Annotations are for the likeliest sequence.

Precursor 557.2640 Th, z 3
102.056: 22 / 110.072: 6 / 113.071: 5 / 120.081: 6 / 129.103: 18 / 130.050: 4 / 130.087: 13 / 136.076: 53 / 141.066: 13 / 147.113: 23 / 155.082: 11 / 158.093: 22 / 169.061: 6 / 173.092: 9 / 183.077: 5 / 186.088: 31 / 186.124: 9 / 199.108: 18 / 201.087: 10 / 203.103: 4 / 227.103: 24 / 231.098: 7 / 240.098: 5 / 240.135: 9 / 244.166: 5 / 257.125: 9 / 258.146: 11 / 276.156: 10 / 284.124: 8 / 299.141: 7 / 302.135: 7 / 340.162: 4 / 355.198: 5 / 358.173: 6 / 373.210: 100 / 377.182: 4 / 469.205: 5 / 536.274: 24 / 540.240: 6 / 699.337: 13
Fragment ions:
E immonium: 102.056
y1-H2O: 129.103
y1-NH3: 130.087
Y immonium: 136.076
y1: 147.113
int. AT-H2O: 155.082
a2: 158.093
b2-NH3: 169.061
int. AT: 173.092
int. EA-H2O: 183.077
b2: 186.088
int. PE-CO: 199.108
int. EA: 201.087
int. TE-CO: 203.103
int. PE: 227.103
int. TE: 231.098
b3-NH3: 240.098
b3: 257.125
y2-H2O: 258.146
y2: 276.156
int. ATE-H2O: 284.124
int. ATE: 302.135
b4-H2O: 340.162
y3-H2O: 355.198
b4: 358.173
y3: 373.210
int. NVY: 377.182
b5-H2O: 469.205
y4: 536.274
b6-H2O: 540.240
y5: 699.337
Interpretation: NAATEAEANVYYPEK (very strong, 99%)
Molecular formula: C73H108N18O27 | Precursor mass error: +4.2 ppm | Intensity explained: 89% | Cleavages seen: 8 of 14 | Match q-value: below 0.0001 | Neutral mass: 1668.770 Da | Stretches of unproven order: N1-A2, E5-V10

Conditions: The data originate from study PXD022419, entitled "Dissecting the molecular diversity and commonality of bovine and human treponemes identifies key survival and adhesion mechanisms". Experimental condition: material: cell pellet. Enzyme used for proteolysis: trypsin. Spectra were acquired on Q Exactive.